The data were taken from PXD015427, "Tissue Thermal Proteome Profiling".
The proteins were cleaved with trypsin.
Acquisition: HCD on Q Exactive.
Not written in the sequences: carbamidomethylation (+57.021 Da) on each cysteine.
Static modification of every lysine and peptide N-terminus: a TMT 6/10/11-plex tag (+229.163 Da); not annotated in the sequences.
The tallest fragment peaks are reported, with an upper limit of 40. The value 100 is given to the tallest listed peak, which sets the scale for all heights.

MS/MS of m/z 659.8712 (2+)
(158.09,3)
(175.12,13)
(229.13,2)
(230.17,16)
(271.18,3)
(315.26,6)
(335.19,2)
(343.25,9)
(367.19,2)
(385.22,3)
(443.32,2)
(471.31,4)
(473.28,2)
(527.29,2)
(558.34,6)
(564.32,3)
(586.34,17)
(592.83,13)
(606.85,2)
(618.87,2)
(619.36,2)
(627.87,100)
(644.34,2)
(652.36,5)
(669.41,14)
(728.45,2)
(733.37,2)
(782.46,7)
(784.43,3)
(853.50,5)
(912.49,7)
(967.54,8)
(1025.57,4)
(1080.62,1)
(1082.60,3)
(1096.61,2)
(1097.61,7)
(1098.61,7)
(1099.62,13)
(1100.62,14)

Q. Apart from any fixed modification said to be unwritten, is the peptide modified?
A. Yes. Mods: oxidation on M4.

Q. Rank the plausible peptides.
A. LQDM(+15.99)LANLR (0.99)

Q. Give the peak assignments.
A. y_1 = 175.12; y_4 = 473.28; b_1 = 343.25; b_2 = 471.31; b_3 = 586.34; b_4 = 733.37; y_1-NH3 = 158.09; y_2-NH3 = 271.18; y_3-NH3 = 385.22; y_7-CH4SO = 784.43; y_8-CH4SO = 912.49; b_5-CH4SO = 782.46; b_6-CH4SO = 853.50; b_7-CH4SO = 967.54; a_1 = 315.26; a_2 = 443.32; a_3 = 558.34; precursor-CH4SO++ = 627.87; cleaved tag = 230.17

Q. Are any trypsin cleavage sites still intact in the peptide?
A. Missed cleavages: none.